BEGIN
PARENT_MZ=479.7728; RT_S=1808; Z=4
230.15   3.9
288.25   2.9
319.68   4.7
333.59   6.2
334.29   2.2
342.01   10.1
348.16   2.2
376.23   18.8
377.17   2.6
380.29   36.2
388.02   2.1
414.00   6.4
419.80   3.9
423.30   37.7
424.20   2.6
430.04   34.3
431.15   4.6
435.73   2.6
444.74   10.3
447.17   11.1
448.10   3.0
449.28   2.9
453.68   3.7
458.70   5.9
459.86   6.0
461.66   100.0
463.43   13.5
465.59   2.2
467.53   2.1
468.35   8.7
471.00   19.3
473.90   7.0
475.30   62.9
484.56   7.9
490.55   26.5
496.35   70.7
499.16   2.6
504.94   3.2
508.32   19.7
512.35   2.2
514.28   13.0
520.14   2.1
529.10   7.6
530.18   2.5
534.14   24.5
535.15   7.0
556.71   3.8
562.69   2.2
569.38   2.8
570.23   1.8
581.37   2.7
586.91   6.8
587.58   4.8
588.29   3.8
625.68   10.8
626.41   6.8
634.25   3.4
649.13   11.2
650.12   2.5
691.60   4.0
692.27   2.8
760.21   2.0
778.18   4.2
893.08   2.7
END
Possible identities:
1. (+229.16)-AEVHK(+229.16)DEDSAK(+229.16) (99%)
Modified residues: a TMT 6/10/11-plex tag on the N-terminus, a TMT 6/10/11-plex tag on K5 and a TMT 6/10/11-plex tag on K11; Mass error: +0.1 ppm; Cleavages seen: 8 of 10; Protein match: ADP-ribose glycohydrolase MACROD2 (Macrod2, Q3UYG8); Protein's organism: Mus musculus; Order taken from the database: A1-E2, H4-K5
Peak labels:
342.01	b5(3+)
376.23	y1
377.17	y1 isotope
380.29	b6(3+)
423.30	b7(3+)
430.04	b2
431.15	b2 isotope
447.17	y2
448.10	y2 isotope
461.66	b8(3+)
463.43	y8(3+)
475.30	precursor-H2O(4+)
496.35	y9(3+)
514.28	b10(3+)
529.10	b3
530.18	b3 isotope
534.14	y3
535.15	y3 isotope
634.25	b7(2+)
649.13	y4
650.12	y4 isotope
778.18	y5

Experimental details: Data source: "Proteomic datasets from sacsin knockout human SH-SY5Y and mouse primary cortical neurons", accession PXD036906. The origin of the sample is Mus musculus. The peptides come from proteins digested with trypsin. MS2 fragmentation method: CID. Fragments were measured at unit resolution, so match them within 0.5 m/z.